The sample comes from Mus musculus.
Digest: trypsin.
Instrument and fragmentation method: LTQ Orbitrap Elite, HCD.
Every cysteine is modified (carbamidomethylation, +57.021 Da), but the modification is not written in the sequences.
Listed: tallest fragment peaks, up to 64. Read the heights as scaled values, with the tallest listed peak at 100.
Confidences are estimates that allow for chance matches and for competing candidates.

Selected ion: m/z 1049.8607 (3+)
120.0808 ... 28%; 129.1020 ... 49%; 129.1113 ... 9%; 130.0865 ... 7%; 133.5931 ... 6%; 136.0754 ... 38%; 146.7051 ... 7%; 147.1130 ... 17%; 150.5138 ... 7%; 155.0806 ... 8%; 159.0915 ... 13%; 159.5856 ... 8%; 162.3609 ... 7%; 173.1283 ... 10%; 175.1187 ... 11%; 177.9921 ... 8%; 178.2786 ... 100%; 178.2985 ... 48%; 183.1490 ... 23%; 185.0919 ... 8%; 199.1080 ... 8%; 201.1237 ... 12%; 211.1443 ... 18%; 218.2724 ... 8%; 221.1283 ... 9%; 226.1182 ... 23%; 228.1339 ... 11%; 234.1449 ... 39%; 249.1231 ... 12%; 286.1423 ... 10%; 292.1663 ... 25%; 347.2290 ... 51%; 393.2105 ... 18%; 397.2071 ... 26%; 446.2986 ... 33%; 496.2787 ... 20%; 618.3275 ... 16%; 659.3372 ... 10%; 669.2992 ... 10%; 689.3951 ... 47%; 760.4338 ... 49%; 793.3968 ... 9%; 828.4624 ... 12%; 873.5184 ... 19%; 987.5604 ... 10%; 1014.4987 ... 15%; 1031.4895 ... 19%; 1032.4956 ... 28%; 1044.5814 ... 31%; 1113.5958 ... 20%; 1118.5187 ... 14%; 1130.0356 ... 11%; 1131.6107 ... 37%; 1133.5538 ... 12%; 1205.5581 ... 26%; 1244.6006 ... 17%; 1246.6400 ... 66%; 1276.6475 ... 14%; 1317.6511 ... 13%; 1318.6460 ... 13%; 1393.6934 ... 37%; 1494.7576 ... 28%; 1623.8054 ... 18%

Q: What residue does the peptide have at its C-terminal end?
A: Lysine (K).

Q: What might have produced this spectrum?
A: YKTPQPIGEVYFTETFDSGNLAGWVLSK (secure)

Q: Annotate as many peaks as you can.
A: 1246.6400 y12; 347.2290 y3; 760.4338 y7; 129.1020 y1-H2O; 689.3951 y6; 234.1449 y2; 136.0754 imm. Y; 1131.6107 y11; 1393.6934 y13; 446.2986 y4; 1044.5814 y10; 120.0808 imm. F; 1494.7576 y14; 397.2071 internal PIGE; 292.1663 b2; 226.1182 internal PQ; 183.1490 internal PI-CO; 496.2787 internal PIGEV; 1113.5958 b10; 873.5184 y8; 1623.8054 y15; 211.1443 internal PI; 393.2105 b3; 147.1130 y1; 618.3275 b5; 1276.6475 b11; 159.0915 imm. W; 201.1237 internal LS; 249.1231 internal FT; 828.4624 b7; 228.1339 internal NL; 987.5604 y9; 659.3372 internal PIGEVY; 173.1283 internal LS-CO; 221.1283 internal FT-CO; 199.1080 internal TP; 130.0865 y1-NH3

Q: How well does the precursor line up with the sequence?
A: The calculated m/z is 1049.8606, so the error is +0.1 ppm.

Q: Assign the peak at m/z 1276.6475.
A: The ion observed at m/z 1276.6475 is b11. It represents the first 11 residues (YKTPQPIGEVY), charge 1+.

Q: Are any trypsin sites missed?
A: Total missed: 1 (after K2).